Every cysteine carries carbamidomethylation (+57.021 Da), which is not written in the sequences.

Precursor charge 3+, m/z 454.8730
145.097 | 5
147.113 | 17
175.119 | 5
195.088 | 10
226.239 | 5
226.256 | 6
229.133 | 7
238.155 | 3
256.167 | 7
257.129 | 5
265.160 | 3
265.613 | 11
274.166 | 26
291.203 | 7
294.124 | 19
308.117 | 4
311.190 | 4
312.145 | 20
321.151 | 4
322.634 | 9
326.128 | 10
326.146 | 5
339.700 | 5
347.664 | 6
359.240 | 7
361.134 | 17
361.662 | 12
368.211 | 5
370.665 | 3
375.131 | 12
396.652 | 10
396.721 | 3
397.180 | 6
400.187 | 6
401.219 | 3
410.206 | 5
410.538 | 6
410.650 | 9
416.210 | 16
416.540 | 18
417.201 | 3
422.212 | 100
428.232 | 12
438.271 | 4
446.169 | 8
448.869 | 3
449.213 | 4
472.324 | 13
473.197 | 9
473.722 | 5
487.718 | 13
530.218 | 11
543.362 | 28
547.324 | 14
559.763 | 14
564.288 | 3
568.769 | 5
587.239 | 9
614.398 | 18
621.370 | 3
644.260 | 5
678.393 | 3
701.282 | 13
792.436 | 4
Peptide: IGDEDGNVDETAK 90%
Modifications: none | Chemical formula: C54H87N15O26 | Matched intensity: 10% | Measured neutral mass: 1361.597 Da | Order not shown by the fragments: I1-D5, V8-A12
Ions assigned:
145.097 | 5 (unknown)
147.113 | 17 (y1)
175.119 | 5 (unknown)
195.088 | 10 (unknown)
226.239 | 5 (unknown)
226.256 | 6 (unknown)
229.133 | 7 (unknown)
238.155 | 3 (unknown)
256.167 | 7 (unknown)
257.129 | 5 (unknown)
265.160 | 3 (unknown)
265.613 | 11 (unknown)
274.166 | 26 (unknown)
291.203 | 7 (unknown)
294.124 | 19 (unknown)
308.117 | 4 (unknown)
311.190 | 4 (unknown)
312.145 | 20 (unknown)
321.151 | 4 (unknown)
322.634 | 9 (unknown)
326.128 | 10 (unknown)
326.146 | 5 (unknown)
339.700 | 5 (unknown)
347.664 | 6 (unknown)
359.240 | 7 (unknown)
361.134 | 17 (unknown)
361.662 | 12 (unknown)
368.211 | 5 (unknown)
370.665 | 3 (unknown)
375.131 | 12 (unknown)
396.652 | 10 (unknown)
396.721 | 3 (unknown)
397.180 | 6 (b4-H2O)
400.187 | 6 (unknown)
401.219 | 3 (unknown)
410.206 | 5 (unknown)
410.538 | 6 (unknown)
410.650 | 9 (unknown)
416.210 | 16 (unknown)
416.540 | 18 (unknown)
417.201 | 3 (y8++)
422.212 | 100 (unknown)
428.232 | 12 (unknown)
438.271 | 4 (unknown)
446.169 | 8 (unknown)
448.869 | 3 (p-H2O+++)
449.213 | 4 (unknown)
472.324 | 13 (unknown)
473.197 | 9 (unknown)
473.722 | 5 (unknown)
487.718 | 13 (unknown)
530.218 | 11 (b5)
543.362 | 28 (unknown)
547.324 | 14 (unknown)
559.763 | 14 (unknown)
564.288 | 3 (unknown)
568.769 | 5 (unknown)
587.239 | 9 (b6)
614.398 | 18 (unknown)
621.370 | 3 (unknown)
644.260 | 5 (unknown)
678.393 | 3 (unknown)
701.282 | 13 (b7)
792.436 | 4 (unknown)

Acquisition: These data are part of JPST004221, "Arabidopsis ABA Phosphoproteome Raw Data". The origin of the sample is Arabidopsis thaliana. Experimental condition: strain: Col-0; genotype: wild type; material: shoot; treatment: abscisic acid (ABA); dose: 50 µM; time: 90 min; extract: phosphopeptide enrichment (HAMMOC). Protease: trypsin. Precursors were fragmented using HCD; instrument: Q Exactive.